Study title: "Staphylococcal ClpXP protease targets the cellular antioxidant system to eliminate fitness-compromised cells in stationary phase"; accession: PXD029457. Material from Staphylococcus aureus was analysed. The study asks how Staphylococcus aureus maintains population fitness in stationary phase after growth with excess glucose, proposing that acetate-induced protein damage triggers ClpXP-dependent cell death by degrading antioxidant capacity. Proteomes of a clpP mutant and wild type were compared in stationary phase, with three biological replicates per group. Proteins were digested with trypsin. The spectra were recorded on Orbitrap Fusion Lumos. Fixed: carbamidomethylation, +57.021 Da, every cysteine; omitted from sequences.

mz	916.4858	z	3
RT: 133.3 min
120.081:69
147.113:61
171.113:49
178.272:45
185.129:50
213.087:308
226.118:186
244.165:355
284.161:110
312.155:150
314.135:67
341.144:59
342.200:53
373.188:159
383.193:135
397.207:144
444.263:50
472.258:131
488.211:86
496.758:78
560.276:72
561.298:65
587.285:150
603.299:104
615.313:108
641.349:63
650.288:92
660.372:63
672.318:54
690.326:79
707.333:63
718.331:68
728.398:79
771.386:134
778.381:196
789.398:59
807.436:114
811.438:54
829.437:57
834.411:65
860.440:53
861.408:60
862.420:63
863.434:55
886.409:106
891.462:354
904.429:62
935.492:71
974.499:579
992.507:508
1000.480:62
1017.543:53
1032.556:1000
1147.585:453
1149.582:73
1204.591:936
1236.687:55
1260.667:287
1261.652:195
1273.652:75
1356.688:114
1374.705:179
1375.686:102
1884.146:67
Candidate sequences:
1. YPLADFALTPDVAIIDPQFVMSVPK, probability 98%
Mods: none; Formula: C130H199N27O36S; Calculated monoisotopic mass: 2746.4292 Da; Precursor error: +2.3 ppm; Precursor neutral mass: 2746.436 Da
Fragment ions: 120.081 -> imm F, 147.113 -> y1, 171.113 -> internal-VA, 185.129 -> internal-LA, 213.087 -> internal-PD, 226.118 -> internal-PQ, 244.165 -> y2, 284.161 -> internal-SVP, 312.155 -> internal-PDV, 314.135 -> internal-TPD, 341.144 -> internal-DPQ, 342.200 -> internal-IID, 373.188 -> internal-PQF, 383.193 -> internal-PDVA, 397.207 -> internal-PLAD, 472.258 -> internal-PQFV, 488.211 -> internal-DPQF, 560.276 -> b5, 561.298 -> y5, 603.299 -> internal-PQFVM, 615.313 -> internal-PLADFA, 660.372 -> y6, 690.326 -> internal-PQFVMS, 707.333 -> b6, 778.381 -> b7, 807.436 -> y7, 891.462 -> b8, 935.492 -> y8, 974.499 -> b9-H2O, 992.507 -> b9, 1032.556 -> y9, 1147.585 -> y10, 1204.591 -> b11, 1260.667 -> y11, 1356.688 -> b13-H2O, 1374.705 -> b13